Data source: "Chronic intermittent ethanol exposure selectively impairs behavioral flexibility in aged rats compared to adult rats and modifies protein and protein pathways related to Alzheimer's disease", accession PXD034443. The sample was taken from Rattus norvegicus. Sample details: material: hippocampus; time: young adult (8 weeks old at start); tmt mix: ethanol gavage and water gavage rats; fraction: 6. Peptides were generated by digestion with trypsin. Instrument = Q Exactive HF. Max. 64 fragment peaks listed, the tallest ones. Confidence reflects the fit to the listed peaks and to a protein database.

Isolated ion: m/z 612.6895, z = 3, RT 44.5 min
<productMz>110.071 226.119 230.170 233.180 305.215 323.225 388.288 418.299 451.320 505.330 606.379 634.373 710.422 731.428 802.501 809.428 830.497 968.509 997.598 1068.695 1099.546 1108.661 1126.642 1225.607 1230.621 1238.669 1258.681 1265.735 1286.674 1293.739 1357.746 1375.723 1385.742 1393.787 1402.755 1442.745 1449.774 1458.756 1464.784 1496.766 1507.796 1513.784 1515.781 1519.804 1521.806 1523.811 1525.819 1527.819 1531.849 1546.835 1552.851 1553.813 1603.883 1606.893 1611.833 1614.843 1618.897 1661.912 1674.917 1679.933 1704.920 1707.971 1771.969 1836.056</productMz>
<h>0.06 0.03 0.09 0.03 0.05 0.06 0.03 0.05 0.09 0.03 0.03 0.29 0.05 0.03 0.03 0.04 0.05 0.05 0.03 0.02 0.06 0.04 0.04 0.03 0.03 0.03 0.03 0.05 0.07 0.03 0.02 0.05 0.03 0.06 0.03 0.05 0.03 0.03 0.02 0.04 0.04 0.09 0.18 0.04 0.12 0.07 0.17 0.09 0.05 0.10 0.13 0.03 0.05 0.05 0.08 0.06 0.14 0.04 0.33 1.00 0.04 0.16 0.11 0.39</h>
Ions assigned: y1+ at 451.320, y3+ at 710.422, y5+ at 968.509, y6+ at 1099.546, b3+ at 997.598, b4+ at 1126.642, b5+ at 1286.674, b6+ at 1385.742, a5+ at 1258.681, a6+ at 1357.746, p+ at 1836.056, cleaved tag at 305.215
Assignment: [TMTpro]-K[TMTpro]MEEC[Carbamidomethyl]VK[TMTpro], probability 0.90
Modified residues: a TMTpro tag on the N-terminus, a TMTpro tag on K1, carbamidomethylation on C5 and a TMTpro tag on K7
Chemical formula: C61[13C]21H141N13[15N]6O22S2
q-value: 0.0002
Observed mass: 1835.047 Da
Residues the ladder does not order: none